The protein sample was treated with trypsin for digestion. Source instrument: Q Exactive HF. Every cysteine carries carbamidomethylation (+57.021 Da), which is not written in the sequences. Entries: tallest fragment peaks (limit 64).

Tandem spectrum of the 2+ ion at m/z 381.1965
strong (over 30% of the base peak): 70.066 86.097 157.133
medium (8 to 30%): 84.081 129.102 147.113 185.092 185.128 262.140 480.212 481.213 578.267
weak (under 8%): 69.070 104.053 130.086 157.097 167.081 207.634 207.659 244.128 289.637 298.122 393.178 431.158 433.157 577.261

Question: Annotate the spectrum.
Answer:
147.11	y1+ +K
262.14	y2+ +D
393.18	y3+ +M
480.21	y4+ +S
577.26	y5+ +P
185.13	b2+ +AI
129.10	y1-H2O+
130.09	y1-NH3+
244.13	y2-H2O+
157.13	a2+
157.10	int. PS-CO
167.08	int. PS-H2O
185.09	int. PS
431.16	int. PSMD
70.07	imm P
84.08	imm K-NH3
86.10	imm L/I
104.05	imm M

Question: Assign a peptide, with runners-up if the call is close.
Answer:
- AIPSMDK (99%)

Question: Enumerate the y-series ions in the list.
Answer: y1, y2, y3, y4 and y5.